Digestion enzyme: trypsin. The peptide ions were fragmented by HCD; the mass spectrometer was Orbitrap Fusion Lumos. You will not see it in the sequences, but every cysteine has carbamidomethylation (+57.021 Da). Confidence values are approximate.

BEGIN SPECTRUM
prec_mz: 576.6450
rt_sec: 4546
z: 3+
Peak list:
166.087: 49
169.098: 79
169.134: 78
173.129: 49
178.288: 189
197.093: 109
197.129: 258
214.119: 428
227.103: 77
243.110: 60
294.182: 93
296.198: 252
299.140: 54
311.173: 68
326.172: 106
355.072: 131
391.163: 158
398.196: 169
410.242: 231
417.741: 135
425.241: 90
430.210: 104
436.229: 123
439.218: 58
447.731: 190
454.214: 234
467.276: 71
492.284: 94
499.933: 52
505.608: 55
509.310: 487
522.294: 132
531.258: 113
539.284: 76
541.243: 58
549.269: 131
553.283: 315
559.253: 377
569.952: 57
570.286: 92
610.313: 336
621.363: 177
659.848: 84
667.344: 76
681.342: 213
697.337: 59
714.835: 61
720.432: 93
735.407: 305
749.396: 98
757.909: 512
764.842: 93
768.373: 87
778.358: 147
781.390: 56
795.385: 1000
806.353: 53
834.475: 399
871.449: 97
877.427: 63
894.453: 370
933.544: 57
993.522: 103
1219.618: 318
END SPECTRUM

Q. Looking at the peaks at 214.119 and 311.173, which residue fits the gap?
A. A residue mass of 97.053, that of proline (P), matches the observed gap of 97.054.

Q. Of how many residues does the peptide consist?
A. 15 residues long.

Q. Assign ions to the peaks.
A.
- 169.13: internal PV-CO
- 197.09: b2-NH3
- 197.13: internal PV
- 214.12: b2
- 227.10: internal PE
- 243.11: internal NQ
- 294.18: y2
- 296.20: internal PVV
- 311.17: b3
- 326.17: internal VPE
- 398.20: y6^2
- 410.24: b4
- 425.24: internal VVPE
- 439.22: y7-NH3^2
- 447.73: y7^2
- 454.21: y3
- 492.28: b5-NH3
- 505.61: y13^3
- 509.31: b5
- 522.29: internal PVVPE
- 539.28: internal PEVVN
- 553.28: y4
- 610.31: y10^2
- 621.36: internal PVVPEV
- 659.85: y11^2
- 667.34: internal PEVVNQ
- 681.34: y5
- 735.41: b7
- 749.40: y13-NH3^2
- 757.91: y13^2
- 778.36: y6-NH3
- 795.39: y6
- 834.48: b8
- 877.43: y7-NH3
- 894.45: y7
- 933.54: b9
- 993.52: y8
- 1219.62: y10

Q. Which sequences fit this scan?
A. VNPVVPEVVNQVCFK
Match confidence: very high, 99%